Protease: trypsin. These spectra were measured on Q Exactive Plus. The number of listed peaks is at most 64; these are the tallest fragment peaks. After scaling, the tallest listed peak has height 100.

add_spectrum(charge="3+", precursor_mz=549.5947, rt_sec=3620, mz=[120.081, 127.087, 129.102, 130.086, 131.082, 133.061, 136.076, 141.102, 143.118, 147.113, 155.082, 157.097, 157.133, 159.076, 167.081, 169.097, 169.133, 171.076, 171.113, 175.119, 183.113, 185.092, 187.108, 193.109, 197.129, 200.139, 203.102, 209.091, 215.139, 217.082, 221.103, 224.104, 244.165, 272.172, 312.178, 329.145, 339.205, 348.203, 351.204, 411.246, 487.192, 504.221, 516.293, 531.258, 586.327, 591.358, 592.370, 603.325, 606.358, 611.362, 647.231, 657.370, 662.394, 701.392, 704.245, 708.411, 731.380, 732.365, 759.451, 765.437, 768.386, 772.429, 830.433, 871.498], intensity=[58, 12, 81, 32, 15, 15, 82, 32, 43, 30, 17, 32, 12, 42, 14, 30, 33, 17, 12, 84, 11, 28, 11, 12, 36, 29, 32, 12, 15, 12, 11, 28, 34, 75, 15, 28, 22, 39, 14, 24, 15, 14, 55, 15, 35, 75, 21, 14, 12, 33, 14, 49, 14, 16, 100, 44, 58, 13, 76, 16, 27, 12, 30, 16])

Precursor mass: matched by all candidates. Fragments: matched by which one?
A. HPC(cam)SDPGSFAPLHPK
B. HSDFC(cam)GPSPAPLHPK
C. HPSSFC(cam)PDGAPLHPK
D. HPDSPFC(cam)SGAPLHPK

The peptide is HSDFC(cam)GPSPAPLHPK (B).

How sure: 99%
Fragment ions: {"Imm-F": 120.081, "y1-H2O": 129.102, "y1-NH3": 130.086, "y1": 147.113, "y2": 244.165, "int. PLH": 348.203, "b4": 487.192, "int. PAPLH": 516.293, "y5": 591.358, "b5": 647.231, "y6": 662.394, "b6": 704.245, "y7": 759.451}